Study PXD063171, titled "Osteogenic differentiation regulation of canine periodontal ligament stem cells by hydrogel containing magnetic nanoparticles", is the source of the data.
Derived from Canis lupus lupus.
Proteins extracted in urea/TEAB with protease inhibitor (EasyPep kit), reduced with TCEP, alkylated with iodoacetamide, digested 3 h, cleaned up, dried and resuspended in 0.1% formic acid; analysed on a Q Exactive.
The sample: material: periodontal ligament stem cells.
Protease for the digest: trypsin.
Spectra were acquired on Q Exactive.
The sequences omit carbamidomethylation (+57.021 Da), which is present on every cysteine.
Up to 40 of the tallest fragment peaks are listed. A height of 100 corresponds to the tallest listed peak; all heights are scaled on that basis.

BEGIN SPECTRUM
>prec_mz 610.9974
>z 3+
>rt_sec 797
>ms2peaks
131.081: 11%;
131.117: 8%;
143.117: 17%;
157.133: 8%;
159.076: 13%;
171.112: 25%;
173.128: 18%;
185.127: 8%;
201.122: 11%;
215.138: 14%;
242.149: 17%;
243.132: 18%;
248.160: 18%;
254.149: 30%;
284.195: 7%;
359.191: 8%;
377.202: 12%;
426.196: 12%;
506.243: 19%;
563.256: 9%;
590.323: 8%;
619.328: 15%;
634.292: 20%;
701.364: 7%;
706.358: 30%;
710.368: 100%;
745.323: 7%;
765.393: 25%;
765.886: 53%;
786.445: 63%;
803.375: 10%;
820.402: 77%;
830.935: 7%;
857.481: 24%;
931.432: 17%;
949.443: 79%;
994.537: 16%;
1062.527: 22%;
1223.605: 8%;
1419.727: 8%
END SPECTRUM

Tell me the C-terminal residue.
It is arginine (R).

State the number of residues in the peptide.
Residues: 17.

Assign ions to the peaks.
y5: 590.323
y7: 786.445
y8: 857.481
y9: 994.537
y11: 1223.605
y13: 1419.727
y13++: 710.368
y15++: 830.935
b2: 171.112
b3: 284.195
y13-H2O++: 701.364
y14-H2O++: 765.393
y14-NH3++: 765.886
a2: 143.117
int(AI-CO): 157.133
int(TV-CO): 173.128
int(AI): 185.127
int(TV): 201.122
int(IQ): 242.149
int(PVND): 426.196
int(PVNDH): 563.256
int(PVNDHA): 634.292

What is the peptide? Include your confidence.
VAIQPVNDHAPVQTVSR
Chance of being right: 0.99
Other possibilities: none